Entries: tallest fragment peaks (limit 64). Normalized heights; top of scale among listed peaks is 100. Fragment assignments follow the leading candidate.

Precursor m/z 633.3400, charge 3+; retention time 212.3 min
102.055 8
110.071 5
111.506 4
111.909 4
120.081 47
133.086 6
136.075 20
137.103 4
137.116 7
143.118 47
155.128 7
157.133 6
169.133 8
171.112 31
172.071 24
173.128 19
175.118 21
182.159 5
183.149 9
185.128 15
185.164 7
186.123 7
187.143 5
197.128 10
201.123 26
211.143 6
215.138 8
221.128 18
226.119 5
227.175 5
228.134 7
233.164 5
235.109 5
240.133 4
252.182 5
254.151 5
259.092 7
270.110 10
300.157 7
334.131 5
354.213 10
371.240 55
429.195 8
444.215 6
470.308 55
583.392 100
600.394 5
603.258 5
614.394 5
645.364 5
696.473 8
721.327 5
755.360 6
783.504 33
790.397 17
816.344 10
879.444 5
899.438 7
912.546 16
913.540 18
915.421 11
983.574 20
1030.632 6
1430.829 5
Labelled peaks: {"175.118": "y1", "371.240": "y3", "186.123": "y3(2+)", "470.308": "y4", "583.392": "y5", "696.473": "y6", "783.504": "y7", "912.546": "y8", "983.574": "y9", "171.112": "b2", "300.157": "b3", "429.195": "b4", "816.344": "b7", "915.421": "b8", "354.213": "y3-NH3", "143.118": "a2", "169.133": "int. VP-CO", "173.128": "int. SL-CO", "197.128": "int. VP", "201.123": "int. SL", "227.175": "int. LI", "259.092": "int. EE", "102.055": "immonium E"}
Proposed peptide: AVEELC(+57.02)NVAESLIVPVR
How sure: very high, 99%
Chemical formula: C82H140N22O27S
Intensity explained: 59%
From protein: E3 ubiquitin-protein ligase UBR5 (UBR5, O95071)
Protein's organism: Homo sapiens
Neutral mass: 1896.998 Da
Residues the ladder does not order: A1-V2, L5-N7, P15-V16

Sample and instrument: The origin of the sample is Homo sapiens. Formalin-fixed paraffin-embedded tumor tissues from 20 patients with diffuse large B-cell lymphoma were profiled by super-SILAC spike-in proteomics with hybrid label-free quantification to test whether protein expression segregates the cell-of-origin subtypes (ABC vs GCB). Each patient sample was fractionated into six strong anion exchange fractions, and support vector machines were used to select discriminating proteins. Sample details: material: formalin-fixed paraffin-embedded tumor tissue; clinical group: diffuse large B-cell lymphoma; mixed: patient tumor and super-SILAC cell line standard; extract: tryptic peptides, strong anion exchange fractionation. Fragment ions were generated by HCD.